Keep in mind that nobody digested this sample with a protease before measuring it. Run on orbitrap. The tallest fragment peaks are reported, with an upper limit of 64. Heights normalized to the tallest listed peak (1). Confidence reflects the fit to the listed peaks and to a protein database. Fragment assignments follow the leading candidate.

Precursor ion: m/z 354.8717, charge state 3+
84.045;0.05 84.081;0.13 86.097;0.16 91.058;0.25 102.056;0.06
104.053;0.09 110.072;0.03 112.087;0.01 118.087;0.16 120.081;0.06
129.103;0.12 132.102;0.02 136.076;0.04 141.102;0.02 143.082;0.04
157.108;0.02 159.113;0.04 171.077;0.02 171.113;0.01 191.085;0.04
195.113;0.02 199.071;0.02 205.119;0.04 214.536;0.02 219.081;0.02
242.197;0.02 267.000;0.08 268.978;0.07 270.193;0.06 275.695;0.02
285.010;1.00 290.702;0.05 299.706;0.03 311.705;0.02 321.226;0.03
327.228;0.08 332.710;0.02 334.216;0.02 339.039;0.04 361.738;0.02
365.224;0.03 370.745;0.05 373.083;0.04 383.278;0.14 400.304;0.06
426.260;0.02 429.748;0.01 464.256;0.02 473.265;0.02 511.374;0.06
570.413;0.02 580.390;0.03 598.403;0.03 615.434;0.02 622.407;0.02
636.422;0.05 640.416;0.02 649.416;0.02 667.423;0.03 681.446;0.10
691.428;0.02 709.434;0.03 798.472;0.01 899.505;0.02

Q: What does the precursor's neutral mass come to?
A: In daltons, 1061.593, from (m/z − 1.00728) × 3.

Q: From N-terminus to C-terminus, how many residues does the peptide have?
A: The peptide has 9 residues.

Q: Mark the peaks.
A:
118.087  y1 +V
205.119  y2 +S
270.193  b2 +RL
383.278  b3 +I
511.374  b4 +K
598.403  b5 +S
299.706  b5(2+)
365.224  b6(2+) +M
429.748  b7(2+) +E
473.265  b8(2+) +S
580.390  b5-H2O
290.702  b5-H2O(2+)
464.256  b8-H2O(2+)
242.197  a2
570.413  a5
84.045  immonium E-H2O
84.081  immonium K-NH3
86.097  immonium L/I
102.056  immonium E
104.053  immonium M
112.087  immonium R-NH3

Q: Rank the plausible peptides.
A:
  RLIKSMESV - 99%

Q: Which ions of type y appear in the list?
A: y1 and y2.

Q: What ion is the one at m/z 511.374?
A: m/z 511.374: b4, the first 4 residues (RLIK), charge 1+.